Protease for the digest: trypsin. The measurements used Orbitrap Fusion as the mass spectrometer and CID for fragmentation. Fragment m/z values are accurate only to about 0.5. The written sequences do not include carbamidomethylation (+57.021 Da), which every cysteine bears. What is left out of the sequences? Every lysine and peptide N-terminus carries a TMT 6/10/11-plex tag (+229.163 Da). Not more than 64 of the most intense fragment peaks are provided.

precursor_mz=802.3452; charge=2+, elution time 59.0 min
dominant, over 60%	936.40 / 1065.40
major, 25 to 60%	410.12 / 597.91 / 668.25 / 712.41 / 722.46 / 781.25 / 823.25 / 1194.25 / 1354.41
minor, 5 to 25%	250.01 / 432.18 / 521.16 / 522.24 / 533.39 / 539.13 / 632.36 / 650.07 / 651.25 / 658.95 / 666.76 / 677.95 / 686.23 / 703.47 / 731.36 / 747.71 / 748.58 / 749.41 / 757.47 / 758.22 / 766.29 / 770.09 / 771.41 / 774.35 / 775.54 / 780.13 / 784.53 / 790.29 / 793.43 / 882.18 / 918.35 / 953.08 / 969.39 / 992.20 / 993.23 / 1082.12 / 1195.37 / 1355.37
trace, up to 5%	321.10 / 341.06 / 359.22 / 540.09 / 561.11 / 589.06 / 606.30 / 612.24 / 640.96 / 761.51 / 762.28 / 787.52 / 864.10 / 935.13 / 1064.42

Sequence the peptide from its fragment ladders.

Converting the precursor at m/z 802.3452 (2+) to neutral mass gives 1602.676 Da.

Reading the y ions from the C-terminus, with water plus a proton (19.018) as the start:
y2 250.01: +230.99 = a gap that could be A + C(+57.02)
y3 410.12: +160.11 = C(+57.02)
y4 539.13: +129.01 = E
y5 668.25: +129.12 = E
y6 781.25: +113.00 = L/I
y7 882.18: +100.93 = T
y8 953.08: +70.90 = A
The gap from the last y ion to the whole peptide (MH+) is 650.60, which corresponds to a gap, left open

The b-ion series, read from the N-terminus, with a start of 1.007 (one proton):
b1 359.22: +358.21 = E with the terminal +229.16
b3 651.25: +292.03 = a gap that could be E + Y
b4 722.46: +71.21 = A
b5 823.25: +100.79 = T
b6 936.40: +113.15 = L/I
b7 1065.40: +129.00 = E
b8 1194.25: +128.85 = E
b9 1354.41: +160.16 = C(+57.02)
What remains between the final b ion and the whole peptide (MH+, less water)? 231.26 = a gap that could be A + C(+57.02)

From these steps alone: E[292.03 Da]ATLEEC[230.99 Da]. L = Leu or Ile.

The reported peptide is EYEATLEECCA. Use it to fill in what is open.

292.03 Da is YE, whose residues add up to 292.106.
230.99 Da is C(+57.02)A, whose residues add up to 231.068.
Its calculated mass is 1602.674 Da, and the precursor gives 1602.676.

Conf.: 99%
Labelled peaks:
b6: 936.40
b7: 1065.40
b8: 1194.25
y6: 781.25
y5: 668.25
b9: 1354.41
b5: 823.25
b4: 722.46
y3: 410.12
y4: 539.13
b3: 651.25
prec-H2O(2+): 793.43
y7: 882.18
b8 isotope: 1195.37
y8: 953.08
y2: 250.01
y5-H2O: 650.07
b9 isotope: 1355.37
y4-H2O: 521.16
b6-H2O: 918.35
b1: 359.22
y9-H2O: 1064.42
y4 isotope: 540.09